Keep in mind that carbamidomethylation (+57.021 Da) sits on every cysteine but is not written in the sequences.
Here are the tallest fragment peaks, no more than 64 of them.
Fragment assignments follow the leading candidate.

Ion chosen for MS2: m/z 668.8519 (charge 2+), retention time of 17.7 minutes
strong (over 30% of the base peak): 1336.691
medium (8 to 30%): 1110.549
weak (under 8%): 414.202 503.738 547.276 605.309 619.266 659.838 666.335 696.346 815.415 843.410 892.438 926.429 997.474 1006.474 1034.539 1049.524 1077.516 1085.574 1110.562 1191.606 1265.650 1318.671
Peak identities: {"y10": 1265.650, "b5": 666.335, "b7": 892.438, "b8": 1006.474, "b8++": 503.738, "b9": 1077.516, "y9-NH3": 1085.574, "p-H2O++": 659.838}
Peptide call: AYFQRPENALK (99%)
Mods: none
Monoisotopic mass: 1335.6935 Da
Error: -3.2 ppm
Intensity explained: 16%
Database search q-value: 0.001
Protein: Eukaryotic translation initiation factor 3 subunit A (Eif3a, P23116)
Residues the ladder does not order: Y2-R5, P6-E7, L10-K11

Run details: Taxon: Mus musculus. Experimental condition: material: bone marrow myeloma cells; treatment: immunoprecipitation with anti-YBX1 antibody; extract: YBX1 immunoprecipitate, in-gel trypsin digest. The sample was digested using trypsin. Mass spectrometer: Q Exactive HF. Fragmentation method: CID.